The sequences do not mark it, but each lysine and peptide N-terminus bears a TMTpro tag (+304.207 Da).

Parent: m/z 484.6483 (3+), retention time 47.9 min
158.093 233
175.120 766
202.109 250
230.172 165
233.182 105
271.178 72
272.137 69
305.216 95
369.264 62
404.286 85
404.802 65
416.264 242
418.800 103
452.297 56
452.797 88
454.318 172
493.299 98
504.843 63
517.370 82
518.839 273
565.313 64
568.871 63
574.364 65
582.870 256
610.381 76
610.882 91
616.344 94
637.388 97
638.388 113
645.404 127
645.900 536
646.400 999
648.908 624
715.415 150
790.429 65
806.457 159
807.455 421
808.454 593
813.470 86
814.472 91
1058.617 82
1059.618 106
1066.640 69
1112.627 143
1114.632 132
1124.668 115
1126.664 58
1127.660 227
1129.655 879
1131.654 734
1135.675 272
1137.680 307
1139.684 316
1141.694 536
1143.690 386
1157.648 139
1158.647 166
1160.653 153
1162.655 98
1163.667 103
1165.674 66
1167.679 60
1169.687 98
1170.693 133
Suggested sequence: KVAEQLR
Confidence: high, 98%
PTMs: only the fixed ones
Calculated mass: 1450.9117 Da
Backbone bonds with an ion: 6 of 6
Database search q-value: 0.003
Protein's organism: Mus musculus
Neutral mass: 1450.923 Da
Order not fixed by the main ion series: none
Fragment ions:
ion	m/z
y1	175.120
b4²⁺	518.839
b5²⁺	582.870
y3	416.264
y1-NH3	158.093
b3²⁺	454.318
y6	715.415
b2²⁺	418.800
intact tag	305.216
y5	616.344
y2-NH3	271.178
b1²⁺	369.264

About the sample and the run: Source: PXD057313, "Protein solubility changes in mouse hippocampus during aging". Source species: Mus musculus. Conditions of this sample: run type: fraction series; material: hippocampus; fraction: 6. Digest: trypsin. MS/MS on Orbitrap Exploris 480, fragmentation by HCD.